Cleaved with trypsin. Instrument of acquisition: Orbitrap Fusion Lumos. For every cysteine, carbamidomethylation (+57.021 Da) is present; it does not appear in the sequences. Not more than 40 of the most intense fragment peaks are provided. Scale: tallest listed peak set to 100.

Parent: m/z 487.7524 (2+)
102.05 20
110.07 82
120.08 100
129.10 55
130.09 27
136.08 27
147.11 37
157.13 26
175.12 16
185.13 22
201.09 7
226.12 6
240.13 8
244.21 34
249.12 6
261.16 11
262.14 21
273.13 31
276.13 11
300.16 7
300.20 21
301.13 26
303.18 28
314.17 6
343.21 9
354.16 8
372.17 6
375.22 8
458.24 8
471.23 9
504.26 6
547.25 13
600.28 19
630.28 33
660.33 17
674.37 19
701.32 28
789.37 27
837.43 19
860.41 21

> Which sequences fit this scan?
1) HYAVEIDK (0.99)

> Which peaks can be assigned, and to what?
102.05 = E immonium | 110.07 = H immonium | 129.10 = y1-H2O | 130.09 = y1-NH3 | 136.08 = Y immonium | 147.11 = y1 | 262.14 = y2 | 273.13 = a2 | 300.16 = int AVE | 301.13 = b2 | 354.16 = b3-H2O | 372.17 = b3 | 375.22 = y3 | 471.23 = b4 | 504.26 = y4 | 600.28 = b5 | 674.37 = y6 | 837.43 = y7
Probable co-eluting peptide: LAELEDQR/2 at m/z 487.25, with 175.12 = y1 | 185.13 = b2 | 303.18 = y2 | 314.17 = b3 | 547.25 = y4 | 660.33 = y5 | 789.37 = y6 | 860.41 = y7